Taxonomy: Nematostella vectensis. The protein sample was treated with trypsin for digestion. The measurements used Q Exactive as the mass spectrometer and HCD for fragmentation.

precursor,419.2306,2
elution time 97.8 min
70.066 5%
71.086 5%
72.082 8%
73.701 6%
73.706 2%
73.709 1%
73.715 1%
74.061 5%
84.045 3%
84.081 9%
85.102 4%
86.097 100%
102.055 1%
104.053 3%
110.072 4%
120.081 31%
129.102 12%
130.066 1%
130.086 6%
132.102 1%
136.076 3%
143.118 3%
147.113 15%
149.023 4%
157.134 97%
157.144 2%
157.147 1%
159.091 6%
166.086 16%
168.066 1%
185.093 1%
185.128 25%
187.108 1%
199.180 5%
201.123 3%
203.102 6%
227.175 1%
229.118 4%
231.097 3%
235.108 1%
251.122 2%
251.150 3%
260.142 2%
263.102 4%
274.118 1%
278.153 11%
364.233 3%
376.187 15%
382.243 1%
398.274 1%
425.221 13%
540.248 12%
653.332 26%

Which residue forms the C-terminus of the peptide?
It is lysine (K).

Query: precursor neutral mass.
The expression (m/z − 1.00728) × 2 evaluates to 836.447 Da.

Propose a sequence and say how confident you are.
  ALLDFMK, very strong, 99%

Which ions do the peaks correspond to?
m/z 86.097: immonium L/I
m/z 157.134: a2
m/z 120.081: immonium F
m/z 653.332: y5
m/z 185.128: b2
m/z 376.187: internal-LDF
m/z 147.113: y1
m/z 425.221: y3
m/z 540.248: y4
m/z 129.102: y1-H2O
m/z 278.153: y2
m/z 84.081: immonium K-NH3
m/z 130.086: y1-NH3
m/z 199.180: internal-LL-CO
m/z 229.118: internal-LD
m/z 263.102: internal-DF
m/z 104.053: immonium M
m/z 201.123: internal-LD-CO
m/z 260.142: y2-H2O
m/z 227.175: internal-LL
m/z 235.108: internal-DF-CO

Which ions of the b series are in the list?
b2.